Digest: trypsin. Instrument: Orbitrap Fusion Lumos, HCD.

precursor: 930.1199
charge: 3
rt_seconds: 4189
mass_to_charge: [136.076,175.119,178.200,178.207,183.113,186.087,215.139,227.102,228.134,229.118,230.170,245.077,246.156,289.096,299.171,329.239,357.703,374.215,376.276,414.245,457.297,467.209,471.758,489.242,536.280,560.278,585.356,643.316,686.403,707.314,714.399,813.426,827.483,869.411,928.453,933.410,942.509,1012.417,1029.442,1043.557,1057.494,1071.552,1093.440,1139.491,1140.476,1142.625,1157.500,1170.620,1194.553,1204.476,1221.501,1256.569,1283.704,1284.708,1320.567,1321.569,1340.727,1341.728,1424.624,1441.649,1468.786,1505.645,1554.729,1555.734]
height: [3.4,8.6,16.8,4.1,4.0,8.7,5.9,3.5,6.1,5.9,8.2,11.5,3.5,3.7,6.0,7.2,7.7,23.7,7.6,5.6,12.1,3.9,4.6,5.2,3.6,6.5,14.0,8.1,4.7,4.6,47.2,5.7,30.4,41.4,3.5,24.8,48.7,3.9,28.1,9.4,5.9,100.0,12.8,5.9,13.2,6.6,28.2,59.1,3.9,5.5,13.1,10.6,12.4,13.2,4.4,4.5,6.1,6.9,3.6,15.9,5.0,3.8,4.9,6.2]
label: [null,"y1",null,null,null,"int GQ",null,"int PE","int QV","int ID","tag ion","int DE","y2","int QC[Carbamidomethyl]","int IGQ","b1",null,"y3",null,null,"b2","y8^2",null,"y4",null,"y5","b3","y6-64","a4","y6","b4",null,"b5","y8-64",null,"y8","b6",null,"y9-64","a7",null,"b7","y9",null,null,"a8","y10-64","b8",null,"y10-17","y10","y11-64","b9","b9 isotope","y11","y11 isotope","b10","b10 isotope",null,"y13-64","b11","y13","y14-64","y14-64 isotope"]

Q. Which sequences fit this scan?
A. [TMT6plex]-VQQEIDEVIGQVQC[Carbamidomethyl]PEM[Oxidation]ADQAR
ID confidence: 99%
Other contenders: none close

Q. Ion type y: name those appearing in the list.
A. y1, y2, y3, y4, y5, y6, y8, y9, y10, y11 and y13.